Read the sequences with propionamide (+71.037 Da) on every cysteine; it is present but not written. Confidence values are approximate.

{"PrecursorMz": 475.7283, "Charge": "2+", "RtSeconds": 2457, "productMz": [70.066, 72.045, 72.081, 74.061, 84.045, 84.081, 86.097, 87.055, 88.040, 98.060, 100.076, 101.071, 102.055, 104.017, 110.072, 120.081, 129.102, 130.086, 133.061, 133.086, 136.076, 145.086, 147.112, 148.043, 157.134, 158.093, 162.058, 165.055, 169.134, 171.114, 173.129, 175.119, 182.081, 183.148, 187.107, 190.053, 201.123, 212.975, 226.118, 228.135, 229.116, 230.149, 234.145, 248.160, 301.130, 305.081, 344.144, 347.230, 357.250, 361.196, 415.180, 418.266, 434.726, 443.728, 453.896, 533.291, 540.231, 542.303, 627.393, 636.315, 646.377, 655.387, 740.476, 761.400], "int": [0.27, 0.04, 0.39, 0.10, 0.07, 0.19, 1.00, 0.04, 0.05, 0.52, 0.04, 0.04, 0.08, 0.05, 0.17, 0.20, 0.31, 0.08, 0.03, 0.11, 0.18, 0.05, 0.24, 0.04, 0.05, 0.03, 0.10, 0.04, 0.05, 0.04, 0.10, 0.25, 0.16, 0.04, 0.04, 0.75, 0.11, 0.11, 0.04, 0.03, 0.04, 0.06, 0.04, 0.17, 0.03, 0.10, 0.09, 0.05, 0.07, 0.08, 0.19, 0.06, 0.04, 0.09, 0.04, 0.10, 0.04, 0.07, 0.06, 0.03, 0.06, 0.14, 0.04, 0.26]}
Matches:
1. [Acetyl]-M[Oxidation]DLDAVTK (prob. 99%)
PTMs: acetylation on the N-terminus and oxidation on M1; Calculated mass: 949.4426 Da; Explained intensity: 57%; Backbone bonds with an ion: 7 of 7; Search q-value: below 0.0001; Protein match: Phosphoacetylglucosamine mutase (PGM3, A0A3Q1LUV2); Protein positions: 182-189; Species: Bos taurus; Measured neutral mass: 949.442 Da; Order not fixed by the main ion series: none
Peak labels: imm V (72.081) | imm T (74.061) | imm K-NH3 (84.081) | imm L/I (86.097) | imm D (88.040) | y1-H2O (129.102) | y1-NH3 (130.086) | y1 (147.112) | a1 (162.058) | internal-AV (171.114) | b1 (190.053) | y4-NH3++ (201.123) | internal-DL (229.116) | y2-H2O (230.149) | y2 (248.160) | b2 (305.081) | internal-DLD (344.144) | y3 (347.230) | internal-DLDA (415.180) | y4 (418.266) | p-CH4SO++ (443.728) | y5 (533.291) | b5-CH4SO (540.231) | y6 (646.377) | y7 (761.400)

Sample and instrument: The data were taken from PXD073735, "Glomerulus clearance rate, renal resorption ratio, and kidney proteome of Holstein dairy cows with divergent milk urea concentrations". Organism: Bos taurus. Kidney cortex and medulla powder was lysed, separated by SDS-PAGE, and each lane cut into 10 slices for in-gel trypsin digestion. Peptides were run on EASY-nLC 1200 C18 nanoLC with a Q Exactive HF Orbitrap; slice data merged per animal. Sample conditions: strain: German Holstein; material: kidney cortex and medulla; medium: total mixed ration, 15% crude protein. Protease used: trypsin. Acquisition instrument: Q Exactive HF.